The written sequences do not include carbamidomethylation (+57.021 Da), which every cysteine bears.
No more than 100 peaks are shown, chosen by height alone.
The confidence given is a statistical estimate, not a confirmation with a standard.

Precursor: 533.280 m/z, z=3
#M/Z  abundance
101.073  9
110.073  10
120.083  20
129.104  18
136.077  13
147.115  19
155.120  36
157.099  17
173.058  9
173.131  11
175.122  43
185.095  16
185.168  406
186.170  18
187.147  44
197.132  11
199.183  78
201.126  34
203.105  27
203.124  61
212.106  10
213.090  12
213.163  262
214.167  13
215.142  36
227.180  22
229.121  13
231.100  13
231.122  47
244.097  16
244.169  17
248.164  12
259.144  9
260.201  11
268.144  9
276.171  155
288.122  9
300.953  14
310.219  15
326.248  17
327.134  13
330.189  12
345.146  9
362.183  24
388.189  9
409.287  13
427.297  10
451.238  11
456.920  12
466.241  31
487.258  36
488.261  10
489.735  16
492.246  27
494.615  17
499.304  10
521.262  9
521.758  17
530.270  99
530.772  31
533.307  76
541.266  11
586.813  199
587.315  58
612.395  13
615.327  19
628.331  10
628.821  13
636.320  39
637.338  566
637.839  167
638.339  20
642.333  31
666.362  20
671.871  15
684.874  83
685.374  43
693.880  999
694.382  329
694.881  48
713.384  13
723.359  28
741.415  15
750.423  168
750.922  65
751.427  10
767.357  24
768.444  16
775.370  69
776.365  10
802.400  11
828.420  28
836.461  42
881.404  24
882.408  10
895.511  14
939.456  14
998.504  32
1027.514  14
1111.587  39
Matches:
1. IIDGATAQN[+0.9840]AMNHIK | medium
Precursor neutral mass: 1596.818 Da
Peak identities: 147.115 y1, 260.201 y2, 713.384 y6, 828.420 y7, 1027.514 y9, 628.821 y12^2, 227.180 b2, 129.104 y1-H2O, 939.456 b10-NH3, 199.183 a2, 101.073 imm Q, 110.073 imm H

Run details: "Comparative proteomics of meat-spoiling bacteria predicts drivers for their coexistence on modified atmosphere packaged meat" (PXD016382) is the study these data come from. Sample details: material: bacterial cells; medium: meat simulation medium; time: exponential growth phase. Proteolysis was carried out with trypsin. MS/MS on Q Exactive HF-X, fragmentation by HCD.